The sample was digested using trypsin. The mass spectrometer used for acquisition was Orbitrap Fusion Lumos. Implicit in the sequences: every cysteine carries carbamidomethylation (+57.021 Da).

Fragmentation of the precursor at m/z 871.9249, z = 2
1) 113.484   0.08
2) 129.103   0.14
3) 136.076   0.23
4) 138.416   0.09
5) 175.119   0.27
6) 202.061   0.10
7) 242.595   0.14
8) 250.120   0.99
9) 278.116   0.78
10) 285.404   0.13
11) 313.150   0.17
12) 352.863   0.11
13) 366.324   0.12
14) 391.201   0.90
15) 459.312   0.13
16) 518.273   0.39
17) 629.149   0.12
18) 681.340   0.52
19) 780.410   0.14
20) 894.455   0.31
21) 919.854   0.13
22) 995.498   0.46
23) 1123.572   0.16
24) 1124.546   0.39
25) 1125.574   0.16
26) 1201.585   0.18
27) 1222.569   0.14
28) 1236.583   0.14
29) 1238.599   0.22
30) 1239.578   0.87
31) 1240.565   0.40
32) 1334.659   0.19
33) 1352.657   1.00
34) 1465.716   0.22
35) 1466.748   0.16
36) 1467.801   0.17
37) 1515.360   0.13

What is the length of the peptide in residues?
The peptide is 15 residues long.

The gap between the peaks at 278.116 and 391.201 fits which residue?
It works out to 113.085, which fits leucine or isoleucine (L/I) (residue mass 113.084).

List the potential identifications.
NYILDQ(+0.98)TNVYGSAQR
Conf.: 99%

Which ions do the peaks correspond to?
1352.657 (y12), 250.120 (a2), 391.201 (b3), 1239.578 (y11), 278.116 (b2), 681.340 (y6), 995.498 (y9), 1124.546 (y10), 518.273 (y5), 894.455 (y8), 175.119 (y1), 136.076 (imm Y), 1465.716 (y13), 1334.659 (y12-H2O), 780.410 (y7)

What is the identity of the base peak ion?
The peak at m/z 1352.657 belongs to y12, i.e. the last 12 residues (LDQTNVYGSAQR), charge 1+.

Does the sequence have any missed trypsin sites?
Count: 0.